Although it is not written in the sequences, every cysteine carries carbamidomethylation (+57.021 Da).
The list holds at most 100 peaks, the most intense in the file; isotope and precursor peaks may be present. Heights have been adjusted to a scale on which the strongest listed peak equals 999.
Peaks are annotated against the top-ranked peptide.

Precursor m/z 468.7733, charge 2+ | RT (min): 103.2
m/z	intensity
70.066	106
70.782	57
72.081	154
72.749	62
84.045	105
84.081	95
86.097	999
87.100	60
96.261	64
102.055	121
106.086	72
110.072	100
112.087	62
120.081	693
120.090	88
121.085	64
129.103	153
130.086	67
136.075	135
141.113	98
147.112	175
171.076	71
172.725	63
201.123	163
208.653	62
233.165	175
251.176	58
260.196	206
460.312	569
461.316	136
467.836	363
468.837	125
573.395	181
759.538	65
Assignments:
m/z 84.045: imm. E-H2O
m/z 84.081: imm. K-NH3
m/z 86.097: imm. L/I
m/z 87.100: imm. L/I iso1
m/z 102.055: a1
m/z 120.081: imm. F
m/z 121.085: imm. F iso1
m/z 129.103: y1-H2O
m/z 130.086: y1-NH3
m/z 147.112: y1
m/z 201.123: internal IS
m/z 260.196: y2
m/z 460.312: y4
m/z 461.316: y4 iso1
m/z 573.395: y5
Ranking:
1) ESFISLLK: confident, 99%
Mods: none
Formula: C44H73N9O13
Precursor mass error: -0.8 ppm
Share of listed intensity explained: 66%
Bond coverage: 4 of 7
Taxon: Bacillus atrophaeus
Stretches of unproven order: E1-F3, S5-L6

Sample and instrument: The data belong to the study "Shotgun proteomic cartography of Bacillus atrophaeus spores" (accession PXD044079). Species of origin: Bacillus atrophaeus ATCC 9372. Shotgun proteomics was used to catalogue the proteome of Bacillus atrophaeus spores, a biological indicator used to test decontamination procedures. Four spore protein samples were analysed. Sample details: strain: ATCC 9372; material: spores; extract: SDS-PAGE single band, trypsin digest. Enzymatic digestion was performed using trypsin. Tandem mass spectra were obtained on Q Exactive HF.